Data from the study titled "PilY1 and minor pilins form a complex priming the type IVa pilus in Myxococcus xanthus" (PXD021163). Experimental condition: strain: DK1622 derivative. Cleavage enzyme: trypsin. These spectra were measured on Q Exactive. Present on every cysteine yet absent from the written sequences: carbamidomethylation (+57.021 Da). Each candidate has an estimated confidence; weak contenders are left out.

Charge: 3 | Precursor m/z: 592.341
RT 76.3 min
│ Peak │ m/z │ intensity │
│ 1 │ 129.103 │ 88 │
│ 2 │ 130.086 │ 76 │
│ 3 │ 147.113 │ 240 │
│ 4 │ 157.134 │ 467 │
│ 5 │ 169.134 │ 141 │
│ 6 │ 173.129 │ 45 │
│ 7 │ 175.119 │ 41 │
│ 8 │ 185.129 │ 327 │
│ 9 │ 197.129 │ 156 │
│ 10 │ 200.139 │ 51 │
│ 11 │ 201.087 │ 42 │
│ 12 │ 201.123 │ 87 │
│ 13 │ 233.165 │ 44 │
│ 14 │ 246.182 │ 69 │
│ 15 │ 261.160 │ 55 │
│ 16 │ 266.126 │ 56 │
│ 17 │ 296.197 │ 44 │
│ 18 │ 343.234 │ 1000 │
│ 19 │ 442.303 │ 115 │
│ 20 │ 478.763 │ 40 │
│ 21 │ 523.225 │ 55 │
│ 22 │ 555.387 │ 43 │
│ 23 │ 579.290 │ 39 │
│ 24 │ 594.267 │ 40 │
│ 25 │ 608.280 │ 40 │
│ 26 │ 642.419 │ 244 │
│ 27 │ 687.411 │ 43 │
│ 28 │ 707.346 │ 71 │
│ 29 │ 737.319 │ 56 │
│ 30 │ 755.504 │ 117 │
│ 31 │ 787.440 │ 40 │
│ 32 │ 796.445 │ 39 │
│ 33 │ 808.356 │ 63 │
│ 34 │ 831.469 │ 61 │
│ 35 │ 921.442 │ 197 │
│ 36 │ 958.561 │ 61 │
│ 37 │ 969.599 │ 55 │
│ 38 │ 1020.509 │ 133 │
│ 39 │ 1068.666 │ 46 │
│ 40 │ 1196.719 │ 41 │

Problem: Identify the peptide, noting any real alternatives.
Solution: LAEAGHQVDVLSLVPVK (prob. 99%)

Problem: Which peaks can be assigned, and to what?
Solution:
147.113	y1
246.182	y2
343.234	y3
442.303	y4
555.387	y5
642.419	y6
755.504	y7
969.599	y9
1068.666	y10
1196.719	y11
831.469	y16++
185.129	b2
579.290	b6
707.346	b7
921.442	b9
1020.509	b10
129.103	y1-H2O
130.086	y1-NH3
787.440	y15-NH3++
157.134	a2
169.134	internal VP-CO
173.129	internal LS-CO
197.129	internal VP
201.087	internal AE
201.123	internal LS
266.126	internal HQ
296.197	internal VPV

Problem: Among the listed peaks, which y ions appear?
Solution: y1, y2, y3, y4, y5, y6, y7, y9, y10, y11 and y16.

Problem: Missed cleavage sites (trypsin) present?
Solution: Zero missed sites.